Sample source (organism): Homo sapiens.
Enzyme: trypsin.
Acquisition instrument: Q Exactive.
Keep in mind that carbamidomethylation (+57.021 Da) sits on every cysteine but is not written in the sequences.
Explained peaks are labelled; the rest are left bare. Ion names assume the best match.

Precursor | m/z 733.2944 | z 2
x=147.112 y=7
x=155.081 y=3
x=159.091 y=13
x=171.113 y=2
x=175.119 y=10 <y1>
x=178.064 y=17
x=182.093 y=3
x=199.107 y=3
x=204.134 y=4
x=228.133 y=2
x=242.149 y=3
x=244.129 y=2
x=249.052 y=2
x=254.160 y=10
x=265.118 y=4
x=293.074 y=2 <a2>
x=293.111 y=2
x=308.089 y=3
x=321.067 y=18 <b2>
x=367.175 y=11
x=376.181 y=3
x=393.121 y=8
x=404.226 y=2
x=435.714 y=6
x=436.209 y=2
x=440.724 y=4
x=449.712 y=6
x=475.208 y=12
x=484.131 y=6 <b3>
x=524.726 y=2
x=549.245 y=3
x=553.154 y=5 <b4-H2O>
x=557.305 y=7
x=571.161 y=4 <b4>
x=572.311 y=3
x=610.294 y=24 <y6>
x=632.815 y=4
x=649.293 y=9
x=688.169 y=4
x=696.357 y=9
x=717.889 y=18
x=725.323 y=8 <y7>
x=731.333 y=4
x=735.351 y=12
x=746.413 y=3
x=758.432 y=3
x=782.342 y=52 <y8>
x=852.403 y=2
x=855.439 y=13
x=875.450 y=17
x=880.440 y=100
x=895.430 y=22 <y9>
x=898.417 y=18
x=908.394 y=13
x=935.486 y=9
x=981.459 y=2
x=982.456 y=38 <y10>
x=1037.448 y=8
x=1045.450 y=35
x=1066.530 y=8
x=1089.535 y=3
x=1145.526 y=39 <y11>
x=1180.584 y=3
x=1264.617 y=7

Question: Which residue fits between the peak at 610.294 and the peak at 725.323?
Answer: A gap of 115.029 fits asparagine (N) with deamidation, residue mass 115.027.

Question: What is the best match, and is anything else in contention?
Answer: CCYSLGN(deam)GSSGFR
Confidence in the match: confident, 99%
Runners-up: none

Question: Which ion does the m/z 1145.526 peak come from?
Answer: The peak at m/z 1145.526 is assigned to y11, which represents the last 11 residues (YSLGNGSSGFR), charge 1+.

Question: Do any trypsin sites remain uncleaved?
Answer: No site was missed.